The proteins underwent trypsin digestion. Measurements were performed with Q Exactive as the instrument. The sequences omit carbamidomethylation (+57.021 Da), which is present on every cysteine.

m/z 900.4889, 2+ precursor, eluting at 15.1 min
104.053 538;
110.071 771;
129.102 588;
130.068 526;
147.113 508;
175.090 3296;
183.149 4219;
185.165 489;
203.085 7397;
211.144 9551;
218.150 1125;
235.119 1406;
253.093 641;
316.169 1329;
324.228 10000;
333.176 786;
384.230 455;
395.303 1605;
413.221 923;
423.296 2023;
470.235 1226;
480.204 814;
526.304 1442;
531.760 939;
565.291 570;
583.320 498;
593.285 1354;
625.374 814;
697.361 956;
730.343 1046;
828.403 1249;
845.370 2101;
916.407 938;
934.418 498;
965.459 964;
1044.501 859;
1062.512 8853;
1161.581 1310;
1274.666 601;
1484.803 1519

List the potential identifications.
* MAIPLLVPHMNLHDAK (99%)

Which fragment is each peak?
147.11 y1 +K; 218.15 y2 +A; 333.18 y3 +D; 470.24 y4 +H; 583.32 y5 +L; 697.36 y6 +N; 828.40 y7 +M; 965.46 y8 +H; 1062.51 y9 +P; 531.76 y9++; 1161.58 y10 +V; 1274.67 y11 +L; 1484.80 y13 +PL; 203.09 b2 +MA; 316.17 b3 +I; 413.22 b4 +P; 526.30 b5 +L; 129.10 y1-H2O; 1044.50 y9-H2O; 175.09 a2; 183.15 internal-IP-CO; 211.14 internal-IP; 235.12 internal-PH; 253.09 internal-HD; 324.23 internal-IPL; 423.30 internal-PLLV; 480.20 internal-PHMN; 593.29 internal-PHMNL; 730.34 internal-PHMNLH; 104.05 imm(M); 110.07 imm(H)

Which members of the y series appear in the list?
y1, y2, y3, y4, y5, y6, y7, y8, y9, y10, y11 and y13.

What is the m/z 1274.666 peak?
m/z 1274.666 is y11: the last 11 residues (LVPHMNLHDAK), charge 1+.

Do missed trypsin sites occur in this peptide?
None present.